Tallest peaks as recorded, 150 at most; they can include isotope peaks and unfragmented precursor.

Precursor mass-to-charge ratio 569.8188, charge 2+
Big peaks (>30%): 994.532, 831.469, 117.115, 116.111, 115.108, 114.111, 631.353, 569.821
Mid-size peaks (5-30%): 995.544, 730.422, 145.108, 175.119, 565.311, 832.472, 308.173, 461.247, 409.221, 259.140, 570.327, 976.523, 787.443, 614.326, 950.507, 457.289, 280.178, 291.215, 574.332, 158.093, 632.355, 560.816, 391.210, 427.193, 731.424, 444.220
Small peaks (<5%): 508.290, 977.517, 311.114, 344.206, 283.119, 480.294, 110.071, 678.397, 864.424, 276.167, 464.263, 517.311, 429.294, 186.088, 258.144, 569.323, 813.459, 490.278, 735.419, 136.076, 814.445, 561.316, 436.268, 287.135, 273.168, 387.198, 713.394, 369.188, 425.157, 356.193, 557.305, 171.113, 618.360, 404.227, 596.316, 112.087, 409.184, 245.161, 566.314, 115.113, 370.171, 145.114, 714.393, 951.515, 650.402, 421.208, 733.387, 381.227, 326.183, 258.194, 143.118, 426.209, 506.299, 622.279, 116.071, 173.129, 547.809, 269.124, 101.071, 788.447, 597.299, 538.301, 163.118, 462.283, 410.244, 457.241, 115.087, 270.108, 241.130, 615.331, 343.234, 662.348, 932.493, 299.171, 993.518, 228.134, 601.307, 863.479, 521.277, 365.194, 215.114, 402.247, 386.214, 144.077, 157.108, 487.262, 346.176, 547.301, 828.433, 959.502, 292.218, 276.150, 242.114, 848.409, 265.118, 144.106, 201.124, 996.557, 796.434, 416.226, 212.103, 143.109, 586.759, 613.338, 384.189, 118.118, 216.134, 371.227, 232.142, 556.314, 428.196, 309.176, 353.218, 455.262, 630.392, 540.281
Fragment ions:
m/z 101.071: imm(Q)
m/z 112.087: imm(R-NH3)
m/z 114.111: reporter ion
m/z 115.108: reporter ion
m/z 115.113: reporter ion
m/z 116.111: reporter ion
m/z 117.115: reporter ion
m/z 118.118: reporter ion 13C
m/z 136.076: imm(Y)
m/z 143.118: int GL-CO
m/z 145.108: whole tag
m/z 157.108: y1-H2O
m/z 158.093: y1-NH3
m/z 171.113: int GL
m/z 173.129: int TV-CO
m/z 175.119: y1
m/z 186.088: int GQ
m/z 201.124: int TV
m/z 228.134: int GLG
m/z 258.144: int TVG
m/z 259.140: y2-NH3
m/z 269.124: int GQT-H2O
m/z 276.167: y2
m/z 280.178: a1
m/z 287.135: int GQT
m/z 299.171: int LGQ
m/z 308.173: b1
m/z 309.176: b1 13C
m/z 356.193: int GLGQ
m/z 371.227: int TVGL
m/z 381.227: a2
m/z 386.214: y3-H2O
m/z 387.198: y3-NH3
m/z 391.210: b2-H2O
m/z 404.227: y3
m/z 409.221: b2
m/z 444.220: y4-NH3
m/z 461.247: y4
m/z 480.294: a3
m/z 490.278: b3-H2O
m/z 508.290: b3
m/z 547.301: b4-H2O
m/z 557.305: y5-NH3
m/z 560.816: p-H2O++
m/z 561.316: p-H2O++ 13C
m/z 565.311: b4
m/z 566.314: b4 13C
m/z 569.821: p++
m/z 570.327: p++ 13C
m/z 574.332: y5
m/z 613.338: y6-H2O
m/z 614.326: y6-NH3
m/z 615.331: y6-NH3 13C
m/z 631.353: y6
m/z 632.355: y6 13C
m/z 650.402: a5
m/z 678.397: b5
m/z 713.394: y7-NH3
m/z 714.393: y7-NH3 13C
m/z 730.422: y7
m/z 731.424: y7 13C
m/z 735.419: b6
m/z 813.459: y8-H2O
m/z 814.445: y8-NH3
m/z 831.469: y8
m/z 832.472: y8 13C
m/z 863.479: b7
Proposed peptides:
#1 (+144.10)-YTVGLGQTR (confident)
Formula: C47[13C]3H83N14[15N]O15; Bonds covered: 8 of 8; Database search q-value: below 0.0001; Protein: Hydroxymethylglutaryl-CoA synthase, mitochondrial (Hmgcs2, P54869); Location: 84-92; Precursor neutral mass: 1137.623 Da; Residues whose order the peaks leave open: none

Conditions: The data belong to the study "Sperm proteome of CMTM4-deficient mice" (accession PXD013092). Sample species: Mus musculus. The sample: material: sperm; itraq mix: Cmtm4 knockout and wild type. Protein cleavage by trypsin. Run on Q Exactive.